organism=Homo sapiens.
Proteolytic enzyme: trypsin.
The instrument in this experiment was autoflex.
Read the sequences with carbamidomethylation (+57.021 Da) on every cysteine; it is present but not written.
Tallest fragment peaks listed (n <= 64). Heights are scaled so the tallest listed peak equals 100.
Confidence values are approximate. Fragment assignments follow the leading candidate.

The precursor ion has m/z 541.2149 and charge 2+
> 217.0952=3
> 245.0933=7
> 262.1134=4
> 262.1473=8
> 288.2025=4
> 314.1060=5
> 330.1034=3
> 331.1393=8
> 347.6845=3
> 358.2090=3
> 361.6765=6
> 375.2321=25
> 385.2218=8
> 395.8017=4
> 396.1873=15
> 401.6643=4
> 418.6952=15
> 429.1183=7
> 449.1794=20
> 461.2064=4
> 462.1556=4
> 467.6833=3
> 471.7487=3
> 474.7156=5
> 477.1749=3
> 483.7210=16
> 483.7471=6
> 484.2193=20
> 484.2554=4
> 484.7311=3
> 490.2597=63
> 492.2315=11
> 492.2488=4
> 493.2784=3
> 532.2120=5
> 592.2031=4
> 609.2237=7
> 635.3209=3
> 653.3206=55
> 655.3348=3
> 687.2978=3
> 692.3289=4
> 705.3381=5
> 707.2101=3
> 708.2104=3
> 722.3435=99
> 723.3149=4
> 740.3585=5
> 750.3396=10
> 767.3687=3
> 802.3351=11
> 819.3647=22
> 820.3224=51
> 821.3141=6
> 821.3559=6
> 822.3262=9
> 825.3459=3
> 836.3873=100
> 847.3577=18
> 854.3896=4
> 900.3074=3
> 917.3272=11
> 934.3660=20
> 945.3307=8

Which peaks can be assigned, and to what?
262.15 (y2 +SR); 375.23 (y3 +I); 490.26 (y4 +D); 653.32 (y5 +Y); 820.32 (y6 +S[Phospho]); 934.37 (y7 +N); 467.68 (y7^2); 429.12 (b3 +FNS[Phospho]); 707.21 (b5 +YD); 358.21 (y3-NH3); 635.32 (y5-H2O); 722.34 (y6-H3PO4); 361.68 (y6-H3PO4^2); 401.66 (y6-H2O^2); 836.39 (y7-H3PO4); 917.33 (y7-NH3); 418.70 (y7-H3PO4^2); 245.09 (b2-NH3); 331.14 (b3-H3PO4); 609.22 (b5-H3PO4); 492.23 (precursor-H3PO4^2); 532.21 (precursor-H2O^2)

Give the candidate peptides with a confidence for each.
{"FNS[Phospho]YDISR": "99%"}

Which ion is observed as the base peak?
That peak, m/z 836.3873, is y7-H3PO4: the last 7 residues (NSYDISR), charge 1+ after loss of phosphoric acid.

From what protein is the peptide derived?
DENN domain-containing protein 5A (DENND5A, Q6IQ26), residues 191 to 198.

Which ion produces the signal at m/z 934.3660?
The peak at m/z 934.3660 comes from y7, that is, the last 7 residues (NSYDISR), charge 1+.

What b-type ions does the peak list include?
b3 and b5.